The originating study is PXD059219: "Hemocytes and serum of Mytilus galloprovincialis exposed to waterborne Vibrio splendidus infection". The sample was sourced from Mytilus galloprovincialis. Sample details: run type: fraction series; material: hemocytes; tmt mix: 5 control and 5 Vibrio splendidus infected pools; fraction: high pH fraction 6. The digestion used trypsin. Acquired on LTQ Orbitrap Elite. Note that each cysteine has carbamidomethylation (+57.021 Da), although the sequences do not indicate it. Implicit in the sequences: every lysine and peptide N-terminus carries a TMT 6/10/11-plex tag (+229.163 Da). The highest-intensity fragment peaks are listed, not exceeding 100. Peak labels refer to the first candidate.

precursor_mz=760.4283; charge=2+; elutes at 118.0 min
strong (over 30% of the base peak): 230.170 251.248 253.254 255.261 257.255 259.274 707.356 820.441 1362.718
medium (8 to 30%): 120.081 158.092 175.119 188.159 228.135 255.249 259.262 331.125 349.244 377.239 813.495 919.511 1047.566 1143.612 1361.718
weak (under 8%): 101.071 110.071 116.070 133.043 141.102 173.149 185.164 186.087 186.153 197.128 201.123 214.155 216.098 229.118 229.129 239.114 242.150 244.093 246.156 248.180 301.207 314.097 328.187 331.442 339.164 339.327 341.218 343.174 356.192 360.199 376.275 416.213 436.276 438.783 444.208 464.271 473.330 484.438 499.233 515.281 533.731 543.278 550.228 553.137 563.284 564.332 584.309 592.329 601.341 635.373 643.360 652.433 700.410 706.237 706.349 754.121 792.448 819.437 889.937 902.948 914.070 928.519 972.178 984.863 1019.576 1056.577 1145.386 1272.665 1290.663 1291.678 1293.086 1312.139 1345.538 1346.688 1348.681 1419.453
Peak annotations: y1 at 175.12; y2 at 246.16; y3 at 360.20; y5 at 601.34; y6 at 700.41; y7 at 813.50; y8 at 928.52; y9 at 1056.58; y10 at 1143.61; b1 at 377.24; b2 at 464.27; b3 at 592.33; b4 at 707.36; b5 at 820.44; b6 at 919.51; b7 at 1047.57; y1-NH3 at 158.09; y2-NH3 at 229.13; y3-NH3 at 343.17; y5-NH3 at 584.31; a1 at 349.24; a2 at 436.28; a3 at 564.33; a5 at 792.45; a7 at 1019.58; DLV internal at 328.19; SQD internal at 331.13; LVQ internal at 341.22; QIN internal at 356.19; SQDL internal at 444.21; imm Q at 101.07; imm F at 120.08; tag ion at 230.17
Peptide candidates:
1) FSQDLVQINAR, probability 99%
PTMs: only the fixed ones | Molecular formula: C64[13C]4H111N18[15N]O20 | Calculated monoisotopic mass: 1518.8357 Da | Error: +4.2 ppm | Share of listed intensity explained: 41% | Measured neutral mass: 1518.842 Da